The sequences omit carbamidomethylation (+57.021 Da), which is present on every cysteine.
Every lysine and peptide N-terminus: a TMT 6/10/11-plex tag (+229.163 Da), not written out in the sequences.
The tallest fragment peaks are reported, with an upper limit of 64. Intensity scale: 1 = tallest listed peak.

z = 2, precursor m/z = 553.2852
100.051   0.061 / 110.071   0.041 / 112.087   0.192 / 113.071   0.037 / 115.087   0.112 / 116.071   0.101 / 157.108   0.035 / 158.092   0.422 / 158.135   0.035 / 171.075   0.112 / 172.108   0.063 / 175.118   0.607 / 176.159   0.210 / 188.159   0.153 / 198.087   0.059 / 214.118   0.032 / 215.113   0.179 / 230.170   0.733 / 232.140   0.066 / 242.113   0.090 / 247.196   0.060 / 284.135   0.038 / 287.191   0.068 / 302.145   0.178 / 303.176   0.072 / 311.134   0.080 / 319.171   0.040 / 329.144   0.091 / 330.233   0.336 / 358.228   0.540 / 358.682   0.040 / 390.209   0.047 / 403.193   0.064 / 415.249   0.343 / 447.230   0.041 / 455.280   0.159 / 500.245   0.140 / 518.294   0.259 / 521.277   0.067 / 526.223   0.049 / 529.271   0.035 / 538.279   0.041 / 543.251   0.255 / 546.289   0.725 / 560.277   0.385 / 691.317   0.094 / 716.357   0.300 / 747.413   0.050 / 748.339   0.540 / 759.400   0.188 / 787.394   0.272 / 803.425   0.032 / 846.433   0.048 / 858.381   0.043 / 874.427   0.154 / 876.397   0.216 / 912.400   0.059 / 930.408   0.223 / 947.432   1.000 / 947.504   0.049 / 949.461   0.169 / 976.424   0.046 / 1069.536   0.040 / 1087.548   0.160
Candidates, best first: {"QGMP(+15.99)GASGR": "very strong, 99%"}
Calculated monoisotopic mass: 1104.5549 Da | Precursor error: +0.9 ppm | Bonds covered: 8 of 8 | Organism: Nematostella vectensis
Fragment assignments:
m/z 175.118: y1
m/z 232.140: y2
m/z 319.171: y3
m/z 390.209: y4
m/z 447.230: y5
m/z 560.277: y6
m/z 691.317: y7
m/z 748.339: y8
m/z 358.228: b1
m/z 415.249: b2
m/z 546.289: b3
m/z 716.357: b5
m/z 787.394: b6
m/z 874.427: b7
m/z 157.108: y1-H2O
m/z 158.092: y1-NH3
m/z 215.113: y2-NH3
m/z 302.145: y3-NH3
m/z 543.251: y6-NH3
m/z 330.233: a1
m/z 518.294: a3
m/z 759.400: a6
m/z 846.433: a7
m/z 171.075: internal-P(+15.99)G
m/z 242.113: internal-P(+15.99)GA
m/z 329.144: internal-P(+15.99)GAS
m/z 112.087: R-NH3 immonium
m/z 230.170: intact tag

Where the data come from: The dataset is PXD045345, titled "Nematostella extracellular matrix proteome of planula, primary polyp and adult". Sampled organism(s): Nematostella vectensis. The sample: material: decellularized mesoglea (extracellular matrix). Digestion protease: trypsin. The mass spectrometer was Q Exactive.